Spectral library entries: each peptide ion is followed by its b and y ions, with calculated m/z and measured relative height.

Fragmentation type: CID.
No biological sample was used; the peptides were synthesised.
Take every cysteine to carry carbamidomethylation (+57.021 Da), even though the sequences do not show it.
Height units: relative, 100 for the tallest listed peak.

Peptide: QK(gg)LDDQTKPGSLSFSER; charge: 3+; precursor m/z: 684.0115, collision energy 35
369.693	1	y6(2+)
371.204	1	b2
391.194	4	y3
472.228	1	b7(2+)
484.288	2	b3
490.246	53	y9(2+)
536.275	1	b8(2+)
538.262	9	y4
554.293	28	y10(2+)
584.801	2	b9(2+)
599.315	4	b4
604.817	18	y11(2+)
625.294	19	y5
656.828	3	b11(2+)
668.846	36	y12(2+)
714.342	3	b5
726.360	55	y13(2+)
738.378	7	y6
783.873	38	y14(2+)
825.410	14	y7
840.415	50	y15(2+)
842.400	2	b6
882.432	9	y8
938.458	1	b16(2+)
943.448	4	b7
961.484	4	y16(2+)
979.484	100	y9
1071.543	1	b8
1107.579	1	y10

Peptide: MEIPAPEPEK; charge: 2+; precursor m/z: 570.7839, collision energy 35
261.090	35	b2
373.208	2	y3
374.174	41	b3
384.200	2	y7(2+)
440.742	12	y8(2+)
542.264	2	b5
599.304	3	y5
670.341	1	y6
767.393	100	y7
768.360	21	b7
880.477	13	y8
1009.520	1	y9

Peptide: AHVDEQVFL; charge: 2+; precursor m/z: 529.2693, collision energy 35
279.170	50	y2
378.239	4	y3
390.188	19	b7(2+)
423.199	2	b4
463.722	91	b8(2+)
506.297	6	y4
552.241	3	b5
680.300	11	b6
779.368	100	b7
926.437	21	b8

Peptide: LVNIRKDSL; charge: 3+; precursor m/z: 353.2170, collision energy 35
213.160	11	b2
366.224	2	y6(2+)
420.259	1	b7(2+)
423.246	100	y7(2+)
462.256	2	y4
463.775	4	b8(2+)
472.780	79	y8(2+)

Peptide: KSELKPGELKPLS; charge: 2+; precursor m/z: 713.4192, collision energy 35
216.134	1	b2
316.187	32	y3
345.177	3	b3
444.282	5	y4
458.261	14	b4
484.792	2	y9(2+)
491.782	1	b9(2+)
541.334	2	y10(2+)
555.830	14	b10(2+)
557.366	12	y5
586.356	55	b5
604.356	11	b11(2+)
605.856	4	y11(2+)
649.372	36	y12(2+)
660.898	52	b12(2+)
683.409	7	b6
686.408	2	y6
740.430	1	b7
743.430	3	y7
840.483	84	y8
869.473	21	b8
968.578	14	y9
982.557	23	b9
1081.662	9	y10
1110.652	100	b10
1210.704	4	y11
1297.736	6	y12

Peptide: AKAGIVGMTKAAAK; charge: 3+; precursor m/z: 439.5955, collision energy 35
147.113	2	y1
200.139	9	b2
271.176	2	b3
295.187	2	y6(2+)
360.224	6	y4
360.707	3	y7(2+)
389.218	5	y8(2+)
415.234	2	b9(2+)
488.319	3	y5
495.294	4	y10(2+)
514.800	1	b11(2+)
523.805	29	y11(2+)
540.350	3	b6
550.318	4	b12(2+)
559.324	100	y12(2+)
585.837	4	b13(2+)
589.367	5	y6
597.372	2	b7
623.371	3	y13(2+)
720.407	4	y7
728.412	1	b8
777.429	10	y8
876.497	2	y9

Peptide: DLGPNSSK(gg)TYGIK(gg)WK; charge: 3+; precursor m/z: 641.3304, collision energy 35
229.118	7	b2
286.140	3	b3
333.192	5	y2
373.221	2	y5(2+)
454.753	6	y6(2+)
457.222	2	b8(2+)
497.235	2	b5
505.277	3	y7(2+)
507.746	2	b9(2+)
575.330	14	y3
584.267	4	b6
589.278	3	b10(2+)
617.789	2	b11(2+)
626.346	2	y8(2+)
669.862	4	y9(2+)
671.299	1	b7
674.331	2	b12(2+)
688.414	5	y4
713.378	5	y10(2+)
745.436	22	y5
770.399	4	y11(2+)
795.400	7	b13(2+)
818.926	24	y12(2+)
847.436	100	y13(2+)
888.439	4	b14(2+)
908.499	6	y6
913.437	1	b8
1009.547	2	y7
1014.485	2	b9

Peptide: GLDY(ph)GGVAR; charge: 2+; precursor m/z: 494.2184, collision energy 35
171.113	16	b2
175.119	7	y1
246.156	21	y2
286.140	12	b3
345.224	7	y3
402.246	11	y4
409.166	75	y7(2+)
459.267	43	y5
465.708	6	y8(2+)
529.169	24	b4
586.191	5	b5
643.212	4	b6
702.297	31	y6
742.281	12	b7
813.318	9	b8
817.324	100	y7

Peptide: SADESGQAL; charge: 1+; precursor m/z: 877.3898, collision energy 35
331.198	3	y3
388.219	3	y4
403.146	6	b4
475.251	15	y5
490.178	14	b5
547.199	3	b6
604.294	7	y6
675.258	61	b7
719.321	26	y7
746.295	100	b8
790.358	4	y8

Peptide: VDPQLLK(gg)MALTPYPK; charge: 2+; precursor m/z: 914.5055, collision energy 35
407.229	2	y3
504.282	13	y4
553.298	4	b5
605.329	18	y5
666.382	9	b6
718.413	5	y6
789.451	9	y7
807.458	100	y13(2+)
841.453	1	b14(2+)
864.971	2	y14(2+)
920.491	4	y8
1039.560	3	b8
1110.598	6	b9
1162.629	10	y9
1223.682	13	b10
1275.713	7	y10
1324.729	8	b11
1388.797	4	y11
1584.845	3	b13

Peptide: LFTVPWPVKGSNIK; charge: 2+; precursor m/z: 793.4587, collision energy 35
261.160	4	b2
362.207	10	b3
461.272	2	y4
514.798	1	y9(2+)
518.293	4	y5
563.326	24	b10(2+)
612.859	10	y11(2+)
646.388	4	y6
663.864	12	b12(2+)
720.406	2	b13(2+)
736.917	4	y13(2+)
744.408	2	b6
745.457	1	y7
842.509	21	y8
1028.589	5	y9
1125.646	100	b10
1224.710	2	y11
1325.758	3	y12
1326.720	3	b12
1439.805	3	b13

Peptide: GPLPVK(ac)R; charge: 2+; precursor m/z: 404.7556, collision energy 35
155.081	13	b2
175.119	1	y1
268.166	33	b3
271.176	11	y4(2+)
327.719	11	y5(2+)
345.224	2	y2
365.218	1	b4
376.245	3	y6(2+)
444.293	2	y3
464.287	1	b5
541.346	100	y4
634.392	1	b6
654.430	5	y5

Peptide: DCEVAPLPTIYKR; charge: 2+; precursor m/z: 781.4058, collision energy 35
276.065	6	b2
389.235	6	y6(2+)
405.107	15	b3
466.277	5	y3
494.303	3	y8(2+)
504.176	13	b4
529.821	6	y9(2+)
575.213	14	b5
579.361	4	y4
643.877	4	y11(2+)
672.266	2	b6
723.892	27	y12(2+)
777.462	2	y6
890.546	3	y7
987.599	100	y8
1058.636	41	y9
1096.534	1	b10
1157.704	7	y10
1286.747	2	y11